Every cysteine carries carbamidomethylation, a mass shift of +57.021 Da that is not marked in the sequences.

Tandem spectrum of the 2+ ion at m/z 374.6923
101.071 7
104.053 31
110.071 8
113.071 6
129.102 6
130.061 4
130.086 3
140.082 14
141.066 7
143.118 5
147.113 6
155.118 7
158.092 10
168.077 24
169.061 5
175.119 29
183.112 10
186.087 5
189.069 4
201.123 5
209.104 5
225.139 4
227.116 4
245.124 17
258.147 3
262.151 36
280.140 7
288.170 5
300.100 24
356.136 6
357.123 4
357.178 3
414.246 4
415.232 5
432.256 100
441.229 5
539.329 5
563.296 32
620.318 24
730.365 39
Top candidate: QGMGLSR
How sure: almost certain, 98%
Next best: none
Modified residues: none
Chemical formula: C29H53N11O10S
Monoisotopic mass: 747.3698 Da
Precursor error: +0.4 ppm
Intensity explained: 73%
Backbone bonds with an ion: 5 of 6
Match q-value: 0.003
Neutral mass: 747.370 Da
Residues the ladder does not order: G4-L5
Fragment matches:
101.071 7 a1
104.053 31 M immonium
110.071 8 unassigned
113.071 6 unassigned
129.102 6 unassigned
130.061 4 unassigned
130.086 3 unassigned
140.082 14 unassigned
141.066 7 unassigned
143.118 5 unassigned
147.113 6 unassigned
155.118 7 unassigned
158.092 10 a2
168.077 24 b2-H2O
169.061 5 b2-NH3
175.119 29 y1
183.112 10 internal LS-H2O
186.087 5 b2
189.069 4 internal GM
201.123 5 internal LS
209.104 5 unassigned
225.139 4 unassigned
227.116 4 unassigned
245.124 17 y2-NH3
258.147 3 internal GLS
262.151 36 y2
280.140 7 unassigned
288.170 5 unassigned
300.100 24 b3-NH3
356.136 6 b4-H2O
357.123 4 b4-NH3
357.178 3 unassigned
414.246 4 y4-H2O
415.232 5 y4-NH3
432.256 100 y4
441.229 5 unassigned
539.329 5 unassigned
563.296 32 y5
620.318 24 y6
730.365 39 unassigned

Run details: Enzyme: trypsin. Mass spectrometer used: Orbitrap Fusion Lumos.